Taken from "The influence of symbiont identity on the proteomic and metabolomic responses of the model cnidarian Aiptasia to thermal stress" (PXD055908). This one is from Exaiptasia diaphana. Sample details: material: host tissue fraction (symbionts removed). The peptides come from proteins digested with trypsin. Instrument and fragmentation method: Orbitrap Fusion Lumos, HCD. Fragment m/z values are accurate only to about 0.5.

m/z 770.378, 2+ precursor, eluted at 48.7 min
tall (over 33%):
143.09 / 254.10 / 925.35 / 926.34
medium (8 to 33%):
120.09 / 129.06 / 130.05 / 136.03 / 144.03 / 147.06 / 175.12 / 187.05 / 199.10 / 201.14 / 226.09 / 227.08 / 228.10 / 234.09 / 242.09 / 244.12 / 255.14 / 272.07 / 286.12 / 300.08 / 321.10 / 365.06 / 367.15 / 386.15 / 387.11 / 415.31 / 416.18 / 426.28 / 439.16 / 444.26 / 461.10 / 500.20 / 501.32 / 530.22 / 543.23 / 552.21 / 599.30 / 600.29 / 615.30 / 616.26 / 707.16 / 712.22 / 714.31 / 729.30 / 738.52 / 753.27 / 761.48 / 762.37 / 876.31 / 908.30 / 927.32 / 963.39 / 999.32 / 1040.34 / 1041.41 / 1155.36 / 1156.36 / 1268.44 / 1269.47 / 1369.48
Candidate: (cam)-LTLDDPNDVNPNR (leaning, 80%); else other (doubtful, 20%)
Precursor neutral mass: 1538.741 Da
Explained peaks: 925.35 = y(8), 143.09 = a(1), 926.34 = y(8) isotope, 254.10 = b(2)-H2O, 1155.36 = y(10), 272.07 = b(2), 1040.34 = y(9) or b(9), 244.12 = a(2), 386.15 = y(3), 500.20 = y(4) or b(4), 599.30 = y(5), 1156.36 = y(10) isotope, 1268.44 = y(11), 175.12 = y(1), 367.15 = b(3)-H2O, 761.48 = prec-H2O^2, 615.30 = b(5), 712.22 = b(6), 908.30 = y(8)-NH3, 714.31 = y(6), 1369.48 = y(12), 387.11 = y(3) isotope, 600.29 = y(5) isotope